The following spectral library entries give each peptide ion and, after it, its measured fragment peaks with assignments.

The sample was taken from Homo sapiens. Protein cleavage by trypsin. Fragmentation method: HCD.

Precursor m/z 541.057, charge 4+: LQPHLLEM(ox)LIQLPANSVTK
120.081	40	?
131.118	7	?
169.097	4	?
175.119	5	?
183.149	8	?
211.143	4	?
225.123	6	b2-NH3
242.149	24	b2
248.160	5	y2
251.150	9	?
273.029	4	?
274.014	5	?
274.155	5	?
278.166	4	?
283.139	10	internal PAN
284.009	23	?
287.171	35	?
302.149	4	?
315.040	16	?
352.160	6	?
358.700	31	y7++
363.198	17	?
370.171	7	internal PANS
398.217	11	?
416.246	4	?
433.213	5	?
451.229	8	?
469.236	5	internal PANSV
471.988	5	?
475.756	4	?
476.282	18	?
489.756	38	b8++
496.993	12	?
532.302	16	?
545.286	9	?
546.297	20	b9++
548.303	9	y5
573.335	100	?
588.844	5	?
589.345	7	b5
590.332	5	internal PHLLE
619.339	13	y6
633.299	7	?
637.329	6	?
644.371	18	?
648.331	5	?
676.326	23	?
699.369	6	y7-NH3
716.392	89	y7
737.363	19	internal PHLLEM(ox)
791.439	5	?
829.477	11	y8
830.388	22	?
832.410	4	?
848.467	7	?
850.448	12	?
874.323	4	?
940.512	7	y9-NH3
957.533	6	y9
963.537	5	?
977.468	11	?
978.497	26	b8
1091.590	20	b9
1204.672	5	b10
Confidence: 99%